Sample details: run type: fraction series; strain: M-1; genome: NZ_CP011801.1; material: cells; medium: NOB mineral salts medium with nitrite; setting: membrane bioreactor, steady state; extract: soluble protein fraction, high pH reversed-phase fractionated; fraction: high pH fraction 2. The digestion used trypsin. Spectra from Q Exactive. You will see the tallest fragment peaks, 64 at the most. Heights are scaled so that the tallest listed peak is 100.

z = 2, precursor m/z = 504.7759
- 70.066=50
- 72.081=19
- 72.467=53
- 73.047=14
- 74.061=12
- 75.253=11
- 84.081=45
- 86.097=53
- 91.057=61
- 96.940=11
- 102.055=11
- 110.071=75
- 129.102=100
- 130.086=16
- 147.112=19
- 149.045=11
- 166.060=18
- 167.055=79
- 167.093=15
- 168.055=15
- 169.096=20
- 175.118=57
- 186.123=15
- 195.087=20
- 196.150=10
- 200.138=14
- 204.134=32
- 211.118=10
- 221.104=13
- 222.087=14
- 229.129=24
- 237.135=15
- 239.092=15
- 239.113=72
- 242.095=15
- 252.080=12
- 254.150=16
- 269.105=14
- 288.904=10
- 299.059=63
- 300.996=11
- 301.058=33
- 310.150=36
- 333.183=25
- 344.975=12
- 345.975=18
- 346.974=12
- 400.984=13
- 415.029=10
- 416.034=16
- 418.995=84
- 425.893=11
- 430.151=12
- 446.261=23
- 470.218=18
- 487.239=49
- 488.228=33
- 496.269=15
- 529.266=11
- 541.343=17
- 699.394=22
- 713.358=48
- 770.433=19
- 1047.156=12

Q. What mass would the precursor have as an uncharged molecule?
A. 1007.537 Da, i.e. (m/z − 1.00728) × 2.

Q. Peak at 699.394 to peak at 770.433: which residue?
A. The spacing of 71.039 matches alanine (A), whose residue mass is 71.037.

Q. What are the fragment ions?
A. 147.112 [y1 +K]; 204.134 [y2 +G]; 446.261 [y4 +LE]; 699.394 [y7 +PVG]; 770.433 [y8 +A]; 239.113 [b2 +TH]; 310.150 [b3 +A]; 129.102 [y1-H2O]; 130.086 [y1-NH3]; 186.123 [y2-H2O]; 221.104 [b2-H2O]; 74.061 [a1]; 211.118 [a2]; 496.269 [prec-NH3++]; 254.150 [internal-PVG]; 70.066 [imm. P]; 72.081 [imm. V]; 84.081 [imm. K-NH3]; 86.097 [imm. L/I]; 102.055 [imm. E]; 110.071 [imm. H]

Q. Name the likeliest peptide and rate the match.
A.
1) THAPVGLEGK, probability 99%

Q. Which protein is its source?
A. Putative zinc-finger domain-containing protein (NITMOv2_3034, A0A0K2GF19), residues 52 to 61.